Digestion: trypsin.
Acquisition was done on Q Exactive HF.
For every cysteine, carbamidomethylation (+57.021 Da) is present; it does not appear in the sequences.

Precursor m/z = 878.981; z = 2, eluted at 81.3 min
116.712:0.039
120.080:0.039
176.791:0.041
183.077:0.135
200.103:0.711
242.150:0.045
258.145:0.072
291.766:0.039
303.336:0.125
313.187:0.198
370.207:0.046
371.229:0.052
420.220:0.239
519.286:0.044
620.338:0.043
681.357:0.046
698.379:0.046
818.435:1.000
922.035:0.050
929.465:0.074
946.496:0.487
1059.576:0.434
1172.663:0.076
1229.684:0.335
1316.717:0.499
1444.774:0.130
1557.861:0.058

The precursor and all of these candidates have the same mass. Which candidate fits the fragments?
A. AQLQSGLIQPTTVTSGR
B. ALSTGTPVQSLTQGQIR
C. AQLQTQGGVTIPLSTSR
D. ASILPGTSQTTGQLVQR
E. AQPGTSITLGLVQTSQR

A
Tally of matched b and y ions: 14 for A, 0 for B, 5 for C, 0 for D and 2 for E.

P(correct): 0.99
Identified fragments: [(420.220, "y4"), (519.286, "y5"), (620.338, "y6"), (818.435, "y8"), (946.496, "y9"), (1059.576, "y10"), (1172.663, "y11"), (1229.684, "y12"), (1316.717, "y13"), (1444.774, "y14"), (1557.861, "y15"), (200.103, "b2"), (313.187, "b3"), (698.379, "b7"), (929.465, "y9-NH3"), (183.077, "b2-NH3"), (681.357, "b7-NH3"), (242.150, "int QL"), (258.145, "int SGL"), (370.207, "int QLQ"), (371.229, "int SGLI")]